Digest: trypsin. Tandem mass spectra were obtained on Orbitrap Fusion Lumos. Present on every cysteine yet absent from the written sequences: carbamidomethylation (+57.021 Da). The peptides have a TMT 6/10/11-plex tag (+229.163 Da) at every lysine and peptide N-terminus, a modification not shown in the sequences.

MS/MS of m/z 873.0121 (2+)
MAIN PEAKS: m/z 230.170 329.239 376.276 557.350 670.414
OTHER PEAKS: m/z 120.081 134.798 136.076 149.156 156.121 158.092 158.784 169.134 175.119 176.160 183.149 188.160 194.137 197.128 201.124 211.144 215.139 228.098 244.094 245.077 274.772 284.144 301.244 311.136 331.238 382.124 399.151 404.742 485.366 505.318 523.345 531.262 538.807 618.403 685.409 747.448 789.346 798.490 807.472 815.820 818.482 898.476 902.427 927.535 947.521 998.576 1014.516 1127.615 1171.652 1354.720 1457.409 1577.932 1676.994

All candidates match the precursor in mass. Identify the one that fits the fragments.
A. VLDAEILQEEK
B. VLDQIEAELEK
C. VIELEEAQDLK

Choice B, VLDQIEAELEK.

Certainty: 99%
Assigned peaks:
- cleaved tag, 230.170
- a1+, 301.244
- b1+, 329.239
- y1+, 376.276
- y2+, 505.318
- b3+, 557.350
- y3+, 618.403
- b4+, 685.409
- y4+, 747.448
- b5+, 798.490
- y5+, 818.482
- b6+, 927.535
- y6+, 947.521
- b7+, 998.576
- b8+, 1127.615
- y8-NH3+, 1171.652